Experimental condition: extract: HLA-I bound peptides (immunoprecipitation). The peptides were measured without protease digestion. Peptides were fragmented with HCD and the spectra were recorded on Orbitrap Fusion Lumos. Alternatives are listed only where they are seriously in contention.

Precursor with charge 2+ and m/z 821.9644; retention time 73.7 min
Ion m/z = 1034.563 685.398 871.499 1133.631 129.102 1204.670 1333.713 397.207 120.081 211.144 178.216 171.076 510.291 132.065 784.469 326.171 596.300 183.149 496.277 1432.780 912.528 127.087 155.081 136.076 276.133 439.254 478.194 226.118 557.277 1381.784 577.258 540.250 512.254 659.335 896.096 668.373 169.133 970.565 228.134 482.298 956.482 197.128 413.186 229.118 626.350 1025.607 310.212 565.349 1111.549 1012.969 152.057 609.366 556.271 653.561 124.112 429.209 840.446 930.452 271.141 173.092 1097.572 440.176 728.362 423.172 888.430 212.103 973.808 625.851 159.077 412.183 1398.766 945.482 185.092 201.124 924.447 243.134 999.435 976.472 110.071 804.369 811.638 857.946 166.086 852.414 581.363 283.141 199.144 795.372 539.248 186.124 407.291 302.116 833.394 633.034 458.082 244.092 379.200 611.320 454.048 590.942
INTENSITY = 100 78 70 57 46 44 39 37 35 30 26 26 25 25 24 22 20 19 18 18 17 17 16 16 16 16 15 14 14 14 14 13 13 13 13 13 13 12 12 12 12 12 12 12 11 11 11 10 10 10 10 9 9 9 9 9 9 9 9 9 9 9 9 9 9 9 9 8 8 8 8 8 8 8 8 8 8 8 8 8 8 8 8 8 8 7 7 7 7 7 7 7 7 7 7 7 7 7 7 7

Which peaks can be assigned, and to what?
685.398 -> y7, 784.469 -> y8 +V, 871.499 -> y9 +S, 1034.563 -> y10 +Y, 1133.631 -> y11 +V, 1204.670 -> y12 +A, 1333.713 -> y13 +E, 1432.780 -> y14 +V, 211.144 -> b2 +LP, 310.212 -> b3 +V, 439.254 -> b4 +E, 510.291 -> b5 +A, 609.366 -> b6 +V, 199.144 -> y2-18, 668.373 -> y7-17, 625.851 -> b12-18^2+, 183.149 -> a2, 482.298 -> a5, 581.363 -> a6, 326.171 -> PVE internal, 397.207 -> PVEA internal, 496.277 -> PVEAV internal, 659.335 -> PVEAVY internal, 136.076 -> imm. Y, 626.350 -> b12-18^2+ 13C

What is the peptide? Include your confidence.
LPVEAVYSVPGRGTVV
Estimated probability: 0.99
Lower-ranked matches: n/a

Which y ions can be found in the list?
y7, y8, y9, y10, y11, y12, y13 and y14.

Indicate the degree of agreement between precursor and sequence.
Expected m/z 821.9618; deviation +3.2 ppm.

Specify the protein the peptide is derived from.
Elongation factor Tu, mitochondrial (TUFM, P49411), residues 263 to 278.